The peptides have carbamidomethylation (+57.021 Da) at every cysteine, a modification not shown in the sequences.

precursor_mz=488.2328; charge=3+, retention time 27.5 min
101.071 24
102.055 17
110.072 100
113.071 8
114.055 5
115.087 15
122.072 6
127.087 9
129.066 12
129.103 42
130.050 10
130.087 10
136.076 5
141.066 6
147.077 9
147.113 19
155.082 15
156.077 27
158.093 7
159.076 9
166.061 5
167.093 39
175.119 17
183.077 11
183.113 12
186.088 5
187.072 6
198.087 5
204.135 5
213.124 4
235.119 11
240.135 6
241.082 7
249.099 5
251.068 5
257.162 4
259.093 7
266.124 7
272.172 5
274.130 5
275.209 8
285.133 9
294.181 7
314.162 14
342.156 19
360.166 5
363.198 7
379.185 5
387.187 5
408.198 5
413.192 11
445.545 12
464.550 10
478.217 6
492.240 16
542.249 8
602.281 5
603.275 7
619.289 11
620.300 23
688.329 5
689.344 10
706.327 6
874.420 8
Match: AGPHQQSHQESTR [99%]
Calculated monoisotopic mass: 1461.6709 Da | Intensity explained: 40% | Bond coverage: 8 of 12 | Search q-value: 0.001 | Source protein: Filaggrin (FLG, P20930) | Protein's organism: Homo sapiens | Cleavage: one end was not made by the enzyme | Order not fixed by the main ion series: P3-Q6, S11-T12
Assignments:
101.071 24 a2
102.055 17 imm E
110.072 100 imm H
113.071 8 n/a
114.055 5 n/a
115.087 15 n/a
122.072 6 n/a
127.087 9 n/a
129.066 12 b2
129.103 42 n/a
130.050 10 n/a
130.087 10 n/a
136.076 5 n/a
141.066 6 n/a
147.077 9 n/a
147.113 19 n/a
155.082 15 n/a
156.077 27 n/a
158.093 7 y1-NH3
159.076 9 n/a
166.061 5 n/a
167.093 39 n/a
175.119 17 y1
183.077 11 n/a
183.113 12 n/a
186.088 5 n/a
187.072 6 n/a
198.087 5 n/a
204.135 5 n/a
213.124 4 n/a
235.119 11 n/a
240.135 6 n/a
241.082 7 n/a
249.099 5 n/a
251.068 5 n/a
257.162 4 n/a
259.093 7 n/a
266.124 7 n/a
272.172 5 n/a
274.130 5 n/a
275.209 8 n/a
285.133 9 n/a
294.181 7 n/a
314.162 14 n/a
342.156 19 n/a
360.166 5 n/a
363.198 7 y3
379.185 5 y6++
387.187 5 n/a
408.198 5 n/a
413.192 11 b8-H2O++
445.545 12 y11+++
464.550 10 y12+++
478.217 6 y8-NH3++
492.240 16 y4
542.249 8 y9-NH3++
602.281 5 n/a
603.275 7 y5-NH3
619.289 11 b6
620.300 23 y5
688.329 5 n/a
689.344 10 n/a
706.327 6 b7
874.420 8 n/a

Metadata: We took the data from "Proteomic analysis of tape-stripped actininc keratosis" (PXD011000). Sample species: Homo sapiens. Recorded for this sample: material: skin stratum corneum (tape strip); clinical group: normal skin. Enzyme used for proteolysis: trypsin. MS instrument: Q Exactive | fragmentation: HCD.